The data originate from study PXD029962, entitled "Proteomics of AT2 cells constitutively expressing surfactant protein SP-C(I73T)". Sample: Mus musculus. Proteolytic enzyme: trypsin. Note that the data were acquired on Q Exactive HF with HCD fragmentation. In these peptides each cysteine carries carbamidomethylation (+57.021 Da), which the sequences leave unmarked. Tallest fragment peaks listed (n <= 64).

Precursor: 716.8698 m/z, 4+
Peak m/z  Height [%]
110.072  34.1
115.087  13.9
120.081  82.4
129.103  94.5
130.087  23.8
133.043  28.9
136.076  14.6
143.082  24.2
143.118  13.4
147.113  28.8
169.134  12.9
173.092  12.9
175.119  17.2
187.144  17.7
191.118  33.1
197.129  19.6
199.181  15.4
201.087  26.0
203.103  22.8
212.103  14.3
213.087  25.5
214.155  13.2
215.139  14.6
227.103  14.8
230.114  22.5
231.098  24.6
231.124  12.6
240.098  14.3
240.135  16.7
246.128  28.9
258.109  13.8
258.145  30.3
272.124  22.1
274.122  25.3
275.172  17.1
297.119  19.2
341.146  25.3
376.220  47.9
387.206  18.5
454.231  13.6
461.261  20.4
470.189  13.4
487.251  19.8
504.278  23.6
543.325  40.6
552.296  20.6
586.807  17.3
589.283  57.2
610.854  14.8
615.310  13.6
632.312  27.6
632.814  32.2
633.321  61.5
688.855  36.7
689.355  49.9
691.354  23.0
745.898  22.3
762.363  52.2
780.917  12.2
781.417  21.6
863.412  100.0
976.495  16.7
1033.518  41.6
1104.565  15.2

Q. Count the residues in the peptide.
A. 26 residues long.

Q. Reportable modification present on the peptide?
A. No, none.

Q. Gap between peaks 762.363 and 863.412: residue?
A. Observed 101.049, residue mass 101.048, matched to threonine (T).

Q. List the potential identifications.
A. VNKHPDPTTLCLIAAEAGLTEEQTQK [confident]

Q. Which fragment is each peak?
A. y1 +K (147.113), y2 +Q (275.172), y3 +T (376.220), y4 +Q (504.278), y5 +E (633.321), y6 +E (762.363), y7 +T (863.412), y8 +L (976.495), y9 +G (1033.518), y10 +A (1104.565), b6 (691.354), b6^3 (231.124), b10^2 (552.296), b11^2 +C (632.312), b12^2 +L (688.855), b14^2 +IA (780.917), y1-H2O (129.103), y1-NH3 (130.087), y2-NH3 (258.145), y4-NH3 (487.251), y5-H2O (615.310), b4-H2O (461.261), int EAG-H2O (240.098), int EAG (258.109), int AAE (272.124), int LCL (387.206), immonium H (110.072), immonium C(cam) (133.043), b11^2 isotope (632.814), b12^2 isotope (689.355), b14^2 isotope (781.417)

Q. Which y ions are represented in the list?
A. y1, y2, y3, y4, y5, y6, y7, y8, y9 and y10.

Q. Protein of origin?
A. Homeodomain-only protein (Hopx, Q8R1H0), residues 24 to 49.

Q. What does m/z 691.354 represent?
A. The peak at m/z 691.354 is the ion b6, which here means the first 6 residues (VNKHPD), charge 1+.